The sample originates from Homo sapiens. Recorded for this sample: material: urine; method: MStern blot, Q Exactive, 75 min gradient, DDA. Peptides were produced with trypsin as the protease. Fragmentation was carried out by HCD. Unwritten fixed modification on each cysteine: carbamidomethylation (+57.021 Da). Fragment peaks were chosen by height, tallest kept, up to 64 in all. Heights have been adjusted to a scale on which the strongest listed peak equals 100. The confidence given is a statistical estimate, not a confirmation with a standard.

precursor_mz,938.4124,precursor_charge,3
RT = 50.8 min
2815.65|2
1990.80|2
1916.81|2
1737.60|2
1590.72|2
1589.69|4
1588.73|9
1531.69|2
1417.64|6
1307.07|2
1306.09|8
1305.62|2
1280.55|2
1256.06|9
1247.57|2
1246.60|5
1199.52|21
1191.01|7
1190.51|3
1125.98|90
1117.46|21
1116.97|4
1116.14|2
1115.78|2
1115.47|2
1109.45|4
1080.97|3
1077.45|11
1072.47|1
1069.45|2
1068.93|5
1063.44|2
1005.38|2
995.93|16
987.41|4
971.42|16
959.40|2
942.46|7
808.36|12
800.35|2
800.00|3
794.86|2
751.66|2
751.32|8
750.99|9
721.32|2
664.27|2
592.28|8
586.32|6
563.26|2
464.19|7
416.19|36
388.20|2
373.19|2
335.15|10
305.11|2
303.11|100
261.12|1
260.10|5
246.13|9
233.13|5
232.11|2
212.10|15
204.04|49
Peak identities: 335.15 -> y2 +CR, 464.19 -> y3 +E, 592.28 -> y4 +K, 721.32 -> y5 +E, 808.36 -> y6 +S, 971.42 -> y7 +Y, 1246.60 -> y9 +KF, 1417.64 -> y11 +GN, 1531.69 -> y12 +N, 1588.73 -> y13 +G, 794.86 -> y13^2+, 995.93 -> y17^2+, 1077.45 -> y18^2+ +Y, 1125.98 -> y19^2+ +P, 1199.52 -> y20^2+ +F, 1256.06 -> y21^2+ +L, 204.04 -> b1 +[+43.0058]-C, 303.11 -> b2 +V, 416.19 -> b3 +L, 563.26 -> b4 +F, 1916.81 -> y16-17, 987.41 -> y17-17^2+, 1068.93 -> y18-17^2+, 1116.97 -> y19-18^2+, 1117.46 -> y19-17^2+, 1190.51 -> y20-18^2+, 1191.01 -> y20-17^2+, 388.20 -> a3, 233.13 -> int. PY-28, 261.12 -> int. PY
Peptide matches:
- [+43.0058]-CVLFPYGGCQGNGNKFYSEKECR	0.99
Chemical formula: C120H177N35O38S3 | Precursor error: -0.1 ppm | Bond coverage: 16 of 22 | From protein: Protein AMBP (AMBP, P02760) | Protein's organism: Homo sapiens